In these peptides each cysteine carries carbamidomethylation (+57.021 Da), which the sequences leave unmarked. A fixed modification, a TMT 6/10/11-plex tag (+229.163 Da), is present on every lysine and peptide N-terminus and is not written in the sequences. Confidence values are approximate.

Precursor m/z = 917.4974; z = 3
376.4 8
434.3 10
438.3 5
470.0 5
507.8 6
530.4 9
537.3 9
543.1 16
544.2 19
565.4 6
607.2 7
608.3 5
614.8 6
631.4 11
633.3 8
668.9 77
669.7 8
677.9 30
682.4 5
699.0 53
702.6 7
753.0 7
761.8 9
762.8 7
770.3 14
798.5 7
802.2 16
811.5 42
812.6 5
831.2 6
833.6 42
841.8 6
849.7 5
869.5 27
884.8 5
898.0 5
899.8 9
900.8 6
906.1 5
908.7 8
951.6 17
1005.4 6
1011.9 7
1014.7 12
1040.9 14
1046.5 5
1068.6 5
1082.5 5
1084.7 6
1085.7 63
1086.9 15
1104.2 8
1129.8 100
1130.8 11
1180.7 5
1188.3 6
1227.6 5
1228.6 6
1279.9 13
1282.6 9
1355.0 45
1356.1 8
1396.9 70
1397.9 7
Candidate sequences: {"IAAGLDPFAPTAPAVPLPMTAAASDR": "60%"}
Measured neutral mass: 2749.470 Da
Annotated peaks:
699.0	y14++
811.5	b15++
833.6	y17++
849.7	b7-H2O
1014.7	b8
1085.7	b9
1086.9	b9 M+1
1129.8	y11
1130.8	y11 M+1
1279.9	b25-H2O++
1355.0	b12
1356.1	b12 M+1
1396.9	y14
1397.9	y14 M+1

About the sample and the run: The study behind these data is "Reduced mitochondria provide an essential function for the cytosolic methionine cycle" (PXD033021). This sample is of Paratrimastix pyriformis origin. Sample details: material: cells; tmt channels: differential centrifugation subcellular fractions (LOPIT). Protein digestion was performed with trypsin. Note that the data were acquired on Orbitrap Fusion with CID fragmentation. Fragments were measured at unit resolution, so match them within 0.5 m/z.